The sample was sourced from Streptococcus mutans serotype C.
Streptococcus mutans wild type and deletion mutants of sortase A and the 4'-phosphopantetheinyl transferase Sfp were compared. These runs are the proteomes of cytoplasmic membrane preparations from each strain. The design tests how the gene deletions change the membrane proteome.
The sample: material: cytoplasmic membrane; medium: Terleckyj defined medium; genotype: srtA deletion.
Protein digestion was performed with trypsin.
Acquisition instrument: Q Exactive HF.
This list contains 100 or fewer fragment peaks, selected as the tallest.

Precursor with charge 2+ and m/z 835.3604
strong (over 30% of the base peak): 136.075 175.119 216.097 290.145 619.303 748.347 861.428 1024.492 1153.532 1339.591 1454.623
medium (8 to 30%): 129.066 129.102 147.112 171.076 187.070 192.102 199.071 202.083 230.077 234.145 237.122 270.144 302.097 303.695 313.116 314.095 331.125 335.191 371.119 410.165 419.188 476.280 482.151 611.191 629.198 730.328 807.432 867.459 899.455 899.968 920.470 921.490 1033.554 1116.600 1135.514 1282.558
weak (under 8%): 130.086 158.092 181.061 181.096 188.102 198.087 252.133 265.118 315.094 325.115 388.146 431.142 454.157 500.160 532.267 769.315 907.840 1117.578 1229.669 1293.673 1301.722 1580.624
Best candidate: TNDGEEYLESIEDR
Confidence in the match: 0.98
Mods: none; Formula: C68H104N18O31; Calculated monoisotopic mass: 1668.7115 Da; Precursor error: -3.1 ppm; Intensity explained: 69%; Backbone bonds with an ion: 12 of 13; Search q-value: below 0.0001; Neutral mass: 1668.706 Da; Order not shown by the fragments: T1-N2
Ions assigned:
- y8, 1024.49
- y7, 861.43
- y9, 1153.53
- y6, 748.35
- y1, 175.12
- y5, 619.30
- b2, 216.10
- y11, 1339.59
- y12, 1454.62
- y2, 290.15
- immonium Y, 136.08
- y3, 419.19
- y9-H2O, 1135.51
- b3, 331.13
- int ND, 230.08
- int DGE, 302.10
- b4-NH3, 371.12
- int ND-CO, 202.08
- b3-NH3, 314.10
- b2-NH3, 199.07
- b3-H2O, 313.12
- b6-NH3, 629.20
- y6-H2O, 730.33
- int GE, 187.07
- int DGEE, 431.14
- b2-H2O, 198.09
- y4, 532.27
- y1-NH3, 158.09
- b4, 388.15
- b5-NH3, 500.16
- a2, 188.10